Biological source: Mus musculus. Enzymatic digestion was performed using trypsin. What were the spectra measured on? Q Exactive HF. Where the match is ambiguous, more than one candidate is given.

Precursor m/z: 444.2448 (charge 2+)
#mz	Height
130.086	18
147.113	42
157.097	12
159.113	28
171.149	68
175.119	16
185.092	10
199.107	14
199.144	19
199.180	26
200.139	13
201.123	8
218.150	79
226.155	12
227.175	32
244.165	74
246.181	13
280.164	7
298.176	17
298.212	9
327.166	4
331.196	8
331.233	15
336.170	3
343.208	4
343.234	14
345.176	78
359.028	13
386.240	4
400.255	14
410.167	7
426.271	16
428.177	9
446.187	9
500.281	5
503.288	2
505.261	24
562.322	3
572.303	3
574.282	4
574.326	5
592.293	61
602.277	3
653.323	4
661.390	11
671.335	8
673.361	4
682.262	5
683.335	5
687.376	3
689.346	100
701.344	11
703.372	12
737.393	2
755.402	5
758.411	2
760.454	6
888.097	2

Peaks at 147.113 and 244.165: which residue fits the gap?
The separation is 97.052, consistent with proline (P) at residue mass 97.053.

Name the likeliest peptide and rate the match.
VVPSSSSPK
How sure: firm, 99%
Competing matches: none found

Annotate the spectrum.
147.113 = y1 +K; 244.165 = y2 +P; 331.196 = y3 +S; 505.261 = y5 +SS; 592.293 = y6 +S; 689.346 = y7 +P; 345.176 = y7²⁺; 199.144 = b2 +VV; 130.086 = y1-NH3; 226.155 = y2-H2O; 574.282 = y6-H2O; 671.335 = y7-H2O; 336.170 = y7-H2O²⁺; 171.149 = a2; 157.097 = internal PS-CO; 185.092 = internal PS; 446.187 = internal PSSSS

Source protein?
Probable JmjC domain-containing histone demethylation protein 2C (Jmjd1c, Q69ZK6), residues 865 to 873.

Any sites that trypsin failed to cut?
No.

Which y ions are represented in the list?
y1, y2, y3, y5, y6 and y7.

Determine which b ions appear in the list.
b2.